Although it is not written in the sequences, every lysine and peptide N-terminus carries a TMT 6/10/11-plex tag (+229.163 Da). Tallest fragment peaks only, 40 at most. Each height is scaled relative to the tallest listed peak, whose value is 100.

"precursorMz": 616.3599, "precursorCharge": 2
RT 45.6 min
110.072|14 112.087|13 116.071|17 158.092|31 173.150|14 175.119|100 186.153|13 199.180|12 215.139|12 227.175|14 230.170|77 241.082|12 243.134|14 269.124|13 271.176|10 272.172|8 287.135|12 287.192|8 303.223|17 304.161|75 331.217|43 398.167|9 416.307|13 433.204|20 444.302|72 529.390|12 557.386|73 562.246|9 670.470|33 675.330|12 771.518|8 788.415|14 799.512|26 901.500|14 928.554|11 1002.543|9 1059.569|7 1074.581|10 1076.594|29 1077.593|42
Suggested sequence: TLILEEER
P(correct): 0.99
Monoisotopic mass: 1230.7023 Da | Share of listed intensity explained: 78% | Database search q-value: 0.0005
Interpreted peaks:
110.072|14(none) 112.087|13(Imm-R-NH3) 116.071|17(none) 158.092|31(y1-NH3+) 173.150|14(none) 175.119|100(y1+) 186.153|13(none) 199.180|12(internal LI-CO) 215.139|12(internal LE-CO) 227.175|14(internal LI) 230.170|77(intact tag) 241.082|12(none) 243.134|14(internal LE) 269.124|13(none) 271.176|10(none) 272.172|8(none) 287.135|12(y2-NH3+) 287.192|8(none) 303.223|17(a1+) 304.161|75(y2+) 331.217|43(b1+) 398.167|9(none) 416.307|13(a2+) 433.204|20(y3+) 444.302|72(b2+) 529.390|12(a3+) 557.386|73(b3+) 562.246|9(y4+) 670.470|33(b4+) 675.330|12(y5+) 771.518|8(a5+) 788.415|14(y6+) 799.512|26(b5+) 901.500|14(y7+) 928.554|11(b6+) 1002.543|9(none) 1059.569|7(none) 1074.581|10(none) 1076.594|29(none) 1077.593|42(none)

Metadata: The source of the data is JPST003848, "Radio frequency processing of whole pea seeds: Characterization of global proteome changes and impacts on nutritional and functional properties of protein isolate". The sample under study is from Lathyrus oleraceus subsp. oleraceus. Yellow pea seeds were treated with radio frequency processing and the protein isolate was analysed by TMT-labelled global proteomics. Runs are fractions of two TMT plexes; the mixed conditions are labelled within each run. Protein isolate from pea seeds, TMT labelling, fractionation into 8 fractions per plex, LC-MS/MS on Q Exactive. Experimental condition: material: seed protein isolate. Cleavage enzyme: trypsin. Instrument: Q Exactive (fragmentation by HCD).